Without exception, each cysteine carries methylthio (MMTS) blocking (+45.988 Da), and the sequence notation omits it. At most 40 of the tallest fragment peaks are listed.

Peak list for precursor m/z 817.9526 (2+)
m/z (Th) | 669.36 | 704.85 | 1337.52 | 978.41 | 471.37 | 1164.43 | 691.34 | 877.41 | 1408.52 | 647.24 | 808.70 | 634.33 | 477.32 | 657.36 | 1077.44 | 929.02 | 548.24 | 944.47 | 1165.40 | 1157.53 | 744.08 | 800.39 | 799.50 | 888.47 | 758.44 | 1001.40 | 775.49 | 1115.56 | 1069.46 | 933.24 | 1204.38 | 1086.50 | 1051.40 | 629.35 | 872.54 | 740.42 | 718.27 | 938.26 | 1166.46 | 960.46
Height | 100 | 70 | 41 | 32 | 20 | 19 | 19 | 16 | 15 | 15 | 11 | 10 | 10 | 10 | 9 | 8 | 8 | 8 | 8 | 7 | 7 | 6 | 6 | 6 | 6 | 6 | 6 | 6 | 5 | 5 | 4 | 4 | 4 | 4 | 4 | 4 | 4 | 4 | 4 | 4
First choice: IIAPYVTWGYPNLK
Probability: 0.99
Modified residues: none | Chemical formula: C81H119N17O19 | Calculated monoisotopic mass: 1633.8868 Da | Precursor error: +2.3 ppm | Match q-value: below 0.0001 | Organism: Bemisia tabaci | Neutral mass: 1633.891 Da
Peak identities: 471.37 [y4], 634.33 [y5], 691.34 [y6], 877.41 [y7], 978.41 [y8], 1077.44 [y9], 1337.52 [y11], 669.36 [y11²⁺], 1408.52 [y12], 704.85 [y12²⁺], 657.36 [b6], 758.44 [b7], 944.47 [b8], 1001.40 [b9], 1164.43 [b10], 960.46 [y8-H2O], 740.42 [b7-H2O], 629.35 [a6], 808.70 [prec-H2O²⁺], 1165.40 [b10 isotope]

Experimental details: The sample was sourced from Bemisia tabaci. Sample conditions: material: whole adult insects; medium: cotton seedlings. The proteins were cleaved with trypsin. Data acquired on LTQ Orbitrap Velos. Fragment masses are of low resolution, good to about 0.5 m/z.